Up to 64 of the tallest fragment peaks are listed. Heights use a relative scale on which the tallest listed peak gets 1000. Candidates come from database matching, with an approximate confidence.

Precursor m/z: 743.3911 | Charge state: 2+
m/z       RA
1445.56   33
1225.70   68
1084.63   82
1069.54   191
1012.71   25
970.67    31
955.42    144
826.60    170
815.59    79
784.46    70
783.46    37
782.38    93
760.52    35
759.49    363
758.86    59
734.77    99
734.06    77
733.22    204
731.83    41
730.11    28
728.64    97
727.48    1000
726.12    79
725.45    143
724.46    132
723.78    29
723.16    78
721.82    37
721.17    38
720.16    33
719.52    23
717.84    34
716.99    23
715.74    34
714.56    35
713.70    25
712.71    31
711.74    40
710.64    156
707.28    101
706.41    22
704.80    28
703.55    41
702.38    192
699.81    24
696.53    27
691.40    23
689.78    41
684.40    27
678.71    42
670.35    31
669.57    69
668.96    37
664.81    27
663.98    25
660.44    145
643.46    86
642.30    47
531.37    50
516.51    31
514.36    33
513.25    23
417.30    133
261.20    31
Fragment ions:
y4	417.30
y5	516.51
y7	727.48
y8	826.60
y9	955.42
y10	1084.63
b5	531.37
b6	660.44
b7	759.49
b10	1069.54
b12	1225.70
b5-H2O	513.25
b6-H2O	642.30
precursor-H2O 2+	734.77
y7 iso1	728.64
b7 iso1	760.52
Candidates:
#1 (cam)-SGSLEEVPNVGVNK: 60%
#2 something else: 40%
Measured neutral mass: 1484.768 Da

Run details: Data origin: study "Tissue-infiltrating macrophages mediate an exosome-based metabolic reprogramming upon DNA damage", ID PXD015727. The biological source of the sample is Mus musculus. Experimental condition: run type: fraction series; material: bone marrow-derived macrophage conditioned medium; medium: serum-free medium; time: 24 hours culture; extract: SDS-PAGE gel slices, in-gel trypsin digest. Peptides were generated by digestion with trypsin. Spectra from LTQ Orbitrap. MS2 resolution: low (0.5 m/z tolerance).